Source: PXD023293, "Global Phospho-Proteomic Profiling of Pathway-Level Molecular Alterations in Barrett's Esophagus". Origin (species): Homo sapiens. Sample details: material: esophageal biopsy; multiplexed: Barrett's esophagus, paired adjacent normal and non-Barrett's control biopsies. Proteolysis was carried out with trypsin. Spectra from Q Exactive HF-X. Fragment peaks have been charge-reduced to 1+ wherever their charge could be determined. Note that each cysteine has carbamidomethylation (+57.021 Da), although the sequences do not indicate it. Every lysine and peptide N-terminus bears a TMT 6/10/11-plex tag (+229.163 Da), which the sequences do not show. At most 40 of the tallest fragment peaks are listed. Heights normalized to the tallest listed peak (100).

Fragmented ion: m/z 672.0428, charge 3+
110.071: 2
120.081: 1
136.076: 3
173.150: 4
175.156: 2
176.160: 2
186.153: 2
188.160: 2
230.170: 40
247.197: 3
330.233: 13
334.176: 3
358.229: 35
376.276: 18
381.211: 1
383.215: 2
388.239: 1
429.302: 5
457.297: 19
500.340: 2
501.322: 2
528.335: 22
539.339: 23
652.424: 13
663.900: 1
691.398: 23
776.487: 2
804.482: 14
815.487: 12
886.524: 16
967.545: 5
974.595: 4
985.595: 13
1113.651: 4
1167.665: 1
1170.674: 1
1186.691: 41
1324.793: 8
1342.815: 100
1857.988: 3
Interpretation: SAIYGFGDQSNLRK
Chance of being right: 80%
Neutral mass: 2013.107 Da
Labelled peaks:
376.276: y1 +K
974.595: y6
388.239: b2 +SA
501.322: b3 +I
120.081: imm. F
136.076: imm. Y
230.170: whole tag